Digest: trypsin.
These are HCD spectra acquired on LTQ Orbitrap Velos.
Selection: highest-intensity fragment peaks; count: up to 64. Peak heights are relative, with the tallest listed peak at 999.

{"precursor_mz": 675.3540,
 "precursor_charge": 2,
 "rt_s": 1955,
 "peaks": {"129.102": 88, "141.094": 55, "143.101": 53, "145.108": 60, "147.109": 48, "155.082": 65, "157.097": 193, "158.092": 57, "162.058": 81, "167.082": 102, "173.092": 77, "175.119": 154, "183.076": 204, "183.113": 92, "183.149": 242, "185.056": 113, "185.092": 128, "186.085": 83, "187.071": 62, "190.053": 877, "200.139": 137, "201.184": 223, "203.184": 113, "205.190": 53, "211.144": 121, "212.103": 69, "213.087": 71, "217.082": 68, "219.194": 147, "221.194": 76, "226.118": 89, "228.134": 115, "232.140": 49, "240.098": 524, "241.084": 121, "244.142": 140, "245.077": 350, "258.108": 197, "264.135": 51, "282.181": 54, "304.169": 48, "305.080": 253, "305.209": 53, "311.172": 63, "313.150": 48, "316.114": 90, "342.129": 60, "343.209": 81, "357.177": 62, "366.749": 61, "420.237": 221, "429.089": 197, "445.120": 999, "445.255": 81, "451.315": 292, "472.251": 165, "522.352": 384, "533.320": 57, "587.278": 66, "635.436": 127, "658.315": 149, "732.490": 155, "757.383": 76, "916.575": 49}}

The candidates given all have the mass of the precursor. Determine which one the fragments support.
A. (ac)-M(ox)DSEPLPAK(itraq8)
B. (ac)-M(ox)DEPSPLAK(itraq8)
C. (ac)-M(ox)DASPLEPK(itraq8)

The answer is B, (ac)-M(ox)DEPSPLAK(itraq8). Matched b and y ion counts: 6 for A, 8 for B and 3 for C.

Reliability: 90%
Explained peaks: 162.06 is a1; 190.05 is b1; 241.08 is b2-CH4SO; 282.18 is int PLA; 305.08 is b2; 305.21 is tag ion; 342.13 is int DEP; 366.75 is y4++; 451.32 is y1; 522.35 is y2; 635.44 is y3; 732.49 is y4; 916.58 is y6